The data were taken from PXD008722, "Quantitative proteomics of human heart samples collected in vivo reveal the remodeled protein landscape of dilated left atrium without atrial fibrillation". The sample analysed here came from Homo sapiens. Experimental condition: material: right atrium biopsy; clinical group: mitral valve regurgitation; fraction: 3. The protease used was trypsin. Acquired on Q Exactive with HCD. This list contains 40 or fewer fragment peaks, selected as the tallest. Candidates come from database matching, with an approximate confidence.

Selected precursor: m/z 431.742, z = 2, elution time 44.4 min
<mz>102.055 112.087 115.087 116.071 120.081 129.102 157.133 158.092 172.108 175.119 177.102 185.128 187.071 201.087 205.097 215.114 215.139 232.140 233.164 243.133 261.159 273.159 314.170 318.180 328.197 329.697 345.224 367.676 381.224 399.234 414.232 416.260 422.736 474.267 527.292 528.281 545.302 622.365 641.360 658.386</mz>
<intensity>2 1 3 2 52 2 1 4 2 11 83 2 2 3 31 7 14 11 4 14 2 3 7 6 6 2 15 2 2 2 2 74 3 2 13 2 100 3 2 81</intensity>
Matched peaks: 175.12 y1 +R; 232.14 y2 +G; 345.22 y3 +L; 416.26 y4 +A; 545.30 y5 +E; 658.39 y6 +L; 329.70 y6^2; 205.10 b2 +GF; 318.18 b3 +L; 158.09 y1-17; 215.11 y2-17; 328.20 y3-17; 399.23 y4-17; 527.29 y5-18; 528.28 y5-17; 641.36 y6-17; 177.10 a2; 422.74 p-18^2; 157.13 internal AL-28; 185.13 internal AL; 201.09 internal EA; 215.14 internal LE-28; 233.16 internal FL-28; 243.13 internal LE; 261.16 internal FL; 314.17 internal LEA; 102.06 immonium E; 112.09 immonium R-17; 120.08 immonium F
Top candidate: GFLEALGR
Estimated confidence: high
Alternatives: n/a
PTMs: none
Chemical formula: C39H63N11O11
Share of listed intensity explained: 96%
Cleavages seen: 6 of 7
Source protein: Cytosolic 5'-nucleotidase 1A (NT5C1A, Q9BXI3)
Location: 252-259
Neutral mass: 861.469 Da
Order not fixed by the main ion series: G1-F2